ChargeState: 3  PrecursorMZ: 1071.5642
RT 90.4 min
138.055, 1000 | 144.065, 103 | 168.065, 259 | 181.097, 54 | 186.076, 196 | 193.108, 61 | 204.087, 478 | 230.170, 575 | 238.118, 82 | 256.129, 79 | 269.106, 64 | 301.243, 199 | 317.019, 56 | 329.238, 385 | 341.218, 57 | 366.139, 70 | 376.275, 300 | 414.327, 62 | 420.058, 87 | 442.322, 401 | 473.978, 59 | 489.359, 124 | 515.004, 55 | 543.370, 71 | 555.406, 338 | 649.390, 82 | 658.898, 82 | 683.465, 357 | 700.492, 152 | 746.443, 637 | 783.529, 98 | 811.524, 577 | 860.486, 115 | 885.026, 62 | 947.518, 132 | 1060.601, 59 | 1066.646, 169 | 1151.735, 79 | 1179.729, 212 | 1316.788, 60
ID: [+229.1629]-VIIQQPTGLHMPMSM[+15.9949]NELSNPC[+57.0215]LK[+229.1629], probability 0.35 / [+229.1629]-VIIQQPTGLHMPM[+15.9949]SMNELSNPC[+57.0215]LK[+229.1629], probability 0.35 / [+229.1629]-VIIQQPTGLHM[+15.9949]PMSMNELSNPC[+57.0215]LK[+229.1629], probability 0.30
The peaks do not settle the modification site.
Observed mass: 3211.671 Da
Annotated peaks under the best match: tag ion at 230.170, internal-PTG-H2O at 238.118, internal-PTG at 256.129, internal-HM at 269.106, a1+ at 301.243, b1+ at 329.238, y1+ at 376.275, a2+ at 414.327, b2+ at 442.322, y2+ at 489.359, b3+ at 555.406, y3+ at 649.390, b10++ at 658.898, b4+ at 683.465, y4+ at 746.443, a5+ at 783.529, b5+ at 811.524, y5+ at 860.486, y6+ at 947.518, y7+ at 1060.601, b8+ at 1066.646, a9+ at 1151.735, b9+ at 1179.729, b10+ at 1316.788

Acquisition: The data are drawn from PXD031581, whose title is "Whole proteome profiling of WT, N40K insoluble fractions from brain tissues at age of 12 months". Organism of origin: Mus musculus. Protein cleavage by trypsin. Fragmentation was carried out by HCD, with Q Exactive HF as the instrument.